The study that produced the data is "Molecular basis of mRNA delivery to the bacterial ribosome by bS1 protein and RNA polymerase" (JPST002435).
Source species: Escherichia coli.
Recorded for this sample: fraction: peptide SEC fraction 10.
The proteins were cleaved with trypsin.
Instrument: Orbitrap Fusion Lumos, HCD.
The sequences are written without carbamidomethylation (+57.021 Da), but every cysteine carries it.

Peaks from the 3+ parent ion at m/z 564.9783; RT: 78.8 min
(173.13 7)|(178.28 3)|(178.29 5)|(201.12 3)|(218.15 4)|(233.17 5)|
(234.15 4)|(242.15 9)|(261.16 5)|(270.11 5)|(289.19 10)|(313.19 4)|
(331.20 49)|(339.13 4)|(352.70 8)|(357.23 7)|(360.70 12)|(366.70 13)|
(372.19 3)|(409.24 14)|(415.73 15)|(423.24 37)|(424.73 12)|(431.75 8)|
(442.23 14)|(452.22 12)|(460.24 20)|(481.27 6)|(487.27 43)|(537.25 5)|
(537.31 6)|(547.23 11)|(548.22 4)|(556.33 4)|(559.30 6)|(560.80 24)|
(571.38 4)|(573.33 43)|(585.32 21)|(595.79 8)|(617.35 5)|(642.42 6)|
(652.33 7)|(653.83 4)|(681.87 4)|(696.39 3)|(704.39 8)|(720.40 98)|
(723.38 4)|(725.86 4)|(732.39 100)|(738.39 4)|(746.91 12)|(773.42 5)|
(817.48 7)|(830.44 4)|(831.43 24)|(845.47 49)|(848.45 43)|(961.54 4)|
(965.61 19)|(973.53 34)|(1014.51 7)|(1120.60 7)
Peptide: TVRPMFLQFIEPSK
Chance of being right: 0.99
Modified residues: none; Chemical formula: C79H125N19O20S; Precursor error: +3.6 ppm; Intensity explained: 81%; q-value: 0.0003; Protein: Uridine kinase (udk, P0A8F6); Taxon: Escherichia coli
Interpreted peaks:
a2 173.13
b2 201.12
internal FL-CO 233.17
y2 234.15
internal LQ 242.15
internal FL 261.16
y3-H2O 313.19
y3 331.20
b3 357.23
y6++ 360.70
b6++ 366.70
y7-H2O++ 415.73
b7++ 423.24
y7++ 424.73
y4-H2O 442.23
y4 460.24
y8++ 481.27
b8++ 487.27
parent-NH3+++ 559.30
b9++ 560.80
y5 573.33
b5 585.32
b10++ 617.35
b11++ 681.87
a6 704.39
y6 720.40
b6 732.39
y12-NH3++ 738.39
y12++ 746.91
a7 817.48
y7-H2O 830.44
y7-NH3 831.43
b7 845.47
y7 848.45
y8 961.54
b8 973.53
b9 1120.60